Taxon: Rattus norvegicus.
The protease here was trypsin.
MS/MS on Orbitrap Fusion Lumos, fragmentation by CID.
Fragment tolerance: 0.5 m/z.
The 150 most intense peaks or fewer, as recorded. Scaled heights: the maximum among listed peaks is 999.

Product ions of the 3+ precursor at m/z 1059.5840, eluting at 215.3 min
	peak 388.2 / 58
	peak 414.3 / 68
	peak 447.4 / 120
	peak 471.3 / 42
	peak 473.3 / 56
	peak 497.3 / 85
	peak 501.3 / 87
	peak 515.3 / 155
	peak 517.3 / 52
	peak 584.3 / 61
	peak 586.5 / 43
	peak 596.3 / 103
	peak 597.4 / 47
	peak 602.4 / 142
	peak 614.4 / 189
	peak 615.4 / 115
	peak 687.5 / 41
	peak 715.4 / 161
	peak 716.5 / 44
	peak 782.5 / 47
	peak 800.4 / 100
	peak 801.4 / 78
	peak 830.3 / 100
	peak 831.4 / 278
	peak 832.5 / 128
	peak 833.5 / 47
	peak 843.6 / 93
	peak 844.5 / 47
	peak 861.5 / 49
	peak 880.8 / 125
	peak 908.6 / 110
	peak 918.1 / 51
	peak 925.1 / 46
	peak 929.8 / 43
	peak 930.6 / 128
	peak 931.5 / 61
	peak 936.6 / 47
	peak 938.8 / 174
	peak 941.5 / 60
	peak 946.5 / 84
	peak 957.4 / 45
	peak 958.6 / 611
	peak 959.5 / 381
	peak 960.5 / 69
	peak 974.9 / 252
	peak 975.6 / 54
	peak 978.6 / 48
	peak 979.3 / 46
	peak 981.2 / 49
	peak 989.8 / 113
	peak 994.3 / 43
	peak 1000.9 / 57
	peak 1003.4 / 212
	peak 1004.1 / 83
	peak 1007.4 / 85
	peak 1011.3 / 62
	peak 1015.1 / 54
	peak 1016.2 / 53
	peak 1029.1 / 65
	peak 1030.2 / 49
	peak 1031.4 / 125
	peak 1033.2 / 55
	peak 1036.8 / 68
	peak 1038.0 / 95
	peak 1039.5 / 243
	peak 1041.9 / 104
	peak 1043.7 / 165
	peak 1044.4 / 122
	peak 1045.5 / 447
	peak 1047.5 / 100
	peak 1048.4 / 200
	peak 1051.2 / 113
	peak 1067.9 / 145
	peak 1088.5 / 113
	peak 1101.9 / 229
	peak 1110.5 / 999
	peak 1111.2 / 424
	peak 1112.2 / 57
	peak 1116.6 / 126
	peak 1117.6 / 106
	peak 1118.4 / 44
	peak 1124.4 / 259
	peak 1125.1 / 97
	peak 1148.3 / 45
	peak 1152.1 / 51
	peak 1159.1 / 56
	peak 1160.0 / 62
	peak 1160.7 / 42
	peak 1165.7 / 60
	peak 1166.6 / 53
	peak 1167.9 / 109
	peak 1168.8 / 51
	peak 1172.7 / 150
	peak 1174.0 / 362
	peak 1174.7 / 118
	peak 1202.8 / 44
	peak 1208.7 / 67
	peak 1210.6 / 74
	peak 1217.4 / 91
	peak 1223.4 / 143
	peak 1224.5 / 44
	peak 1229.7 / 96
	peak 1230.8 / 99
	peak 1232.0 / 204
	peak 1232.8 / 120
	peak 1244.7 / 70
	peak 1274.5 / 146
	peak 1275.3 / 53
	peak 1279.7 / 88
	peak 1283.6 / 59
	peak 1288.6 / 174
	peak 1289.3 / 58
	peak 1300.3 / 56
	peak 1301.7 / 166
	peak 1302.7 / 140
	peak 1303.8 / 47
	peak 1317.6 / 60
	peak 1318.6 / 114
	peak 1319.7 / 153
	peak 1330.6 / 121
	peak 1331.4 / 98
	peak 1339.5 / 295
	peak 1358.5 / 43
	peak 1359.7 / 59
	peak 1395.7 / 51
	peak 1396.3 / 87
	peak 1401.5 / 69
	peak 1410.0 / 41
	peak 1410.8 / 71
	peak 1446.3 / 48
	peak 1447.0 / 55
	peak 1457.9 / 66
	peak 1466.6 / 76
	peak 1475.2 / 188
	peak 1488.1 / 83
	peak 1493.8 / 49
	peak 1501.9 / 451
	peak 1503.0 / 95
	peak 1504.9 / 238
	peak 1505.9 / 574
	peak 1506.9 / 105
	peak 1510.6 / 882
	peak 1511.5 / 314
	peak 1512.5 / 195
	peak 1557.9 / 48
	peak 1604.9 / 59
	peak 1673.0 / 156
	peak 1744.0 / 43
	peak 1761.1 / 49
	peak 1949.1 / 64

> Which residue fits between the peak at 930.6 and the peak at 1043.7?
The gap amounts to 113.1; the matching residue is leucine or isoleucine (L/I) at residue mass 113.1.

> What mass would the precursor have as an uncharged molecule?
Evaluating 3 × (m/z − 1.00728) gives 3175.730 Da.

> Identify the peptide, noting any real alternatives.
(+229.16)-GTITIQDTGIGMTK(+229.16)EELVSNLGTIAR (prob. 0.99)

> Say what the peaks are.
1110.5 y19(2+)
958.6 b7
1501.9 b25(2+)
959.5 b7 M+1
1174.0 b18(2+)
831.4 y8
1124.4 b17(2+)
974.9 y16(2+)
1003.4 b15(2+)
1232.0 y21(2+)
1288.6 y22(2+)
938.8 b14(2+)
1301.7 y12
1043.7 y10
715.4 b5
1172.7 y11
1274.5 b20(2+)
1067.9 b16(2+)
602.4 b4
1302.7 y12 M+1
832.5 y8 M+1
930.6 y9
1116.6 b9
880.8 y14(2+)
1031.4 y17(2+)
1167.9 y20(2+)
1117.6 b9 M+1
830.3 y13(2+)
1229.7 b10
843.6 b6
1217.4 b19(2+)
501.3 b3
946.5 y15(2+)
931.5 y9 M+1
584.3 b4-18
941.5 b7-17
1283.6 y12-18
388.2 b2
473.3 a3
517.3 y5
844.5 b6 M+1
716.5 b5 M+1
1410.0 b23(2+)

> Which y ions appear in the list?
y5, y8, y9, y10, y11, y12, y13, y14, y15, y16, y17, y19, y20, y21 and y22.

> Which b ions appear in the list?
b2, b3, b4, b5, b6, b7, b9, b10, b14, b15, b16, b17, b18, b19, b20, b23 and b25.

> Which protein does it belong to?
Heat shock protein 75 kDa, mitochondrial (Trap1, Q5XHZ0), residues 154 to 179.

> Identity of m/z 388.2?
m/z 388.2 represents b2, namely the first 2 residues (GT), charge 1+.